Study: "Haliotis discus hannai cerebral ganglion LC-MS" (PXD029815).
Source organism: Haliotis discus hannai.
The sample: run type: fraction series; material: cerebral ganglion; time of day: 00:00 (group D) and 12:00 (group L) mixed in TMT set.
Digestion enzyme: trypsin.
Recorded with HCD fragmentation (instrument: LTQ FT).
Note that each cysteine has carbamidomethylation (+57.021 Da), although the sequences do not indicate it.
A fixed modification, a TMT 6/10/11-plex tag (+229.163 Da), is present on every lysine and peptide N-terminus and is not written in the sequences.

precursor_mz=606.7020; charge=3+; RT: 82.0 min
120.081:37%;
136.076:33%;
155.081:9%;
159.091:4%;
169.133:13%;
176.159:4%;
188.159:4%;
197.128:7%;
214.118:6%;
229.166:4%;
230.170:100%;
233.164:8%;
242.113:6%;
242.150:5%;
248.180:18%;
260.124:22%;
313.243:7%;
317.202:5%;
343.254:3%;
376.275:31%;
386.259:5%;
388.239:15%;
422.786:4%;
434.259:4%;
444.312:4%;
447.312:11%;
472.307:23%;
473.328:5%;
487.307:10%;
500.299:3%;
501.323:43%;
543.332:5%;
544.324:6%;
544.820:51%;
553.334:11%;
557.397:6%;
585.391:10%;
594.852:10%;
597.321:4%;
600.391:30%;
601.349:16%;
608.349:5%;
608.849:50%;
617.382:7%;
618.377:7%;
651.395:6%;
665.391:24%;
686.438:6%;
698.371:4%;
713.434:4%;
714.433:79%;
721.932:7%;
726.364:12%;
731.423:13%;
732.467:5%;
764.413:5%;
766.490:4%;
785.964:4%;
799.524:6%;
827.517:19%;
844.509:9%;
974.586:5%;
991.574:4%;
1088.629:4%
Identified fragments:
* 260.124 = y3 +PGS
* 617.382 = y4 +K
* 731.423 = y5 +N
* 844.509 = y6 +I
* 991.574 = y7 +F
* 317.202 = b1 +S
* 388.239 = b2 +A
* 501.323 = b3 +L
* 600.391 = b4 +V
* 714.433 = b5 +N
* 827.517 = b6 +I
* 974.586 = b7 +F
* 242.113 = y3-H2O
* 544.324 = y8-NH3^2
* 473.328 = a3
* 686.438 = a5
* 799.524 = a6
* 585.391 = internal INK
* 120.081 = immonium F
* 230.170 = cleaved tag
Rank 1: SALVNIFINKPGS [99%]
Molecular formula: C78[13C]8H142N18[15N]2O22; Theoretical neutral mass: 1817.0817 Da; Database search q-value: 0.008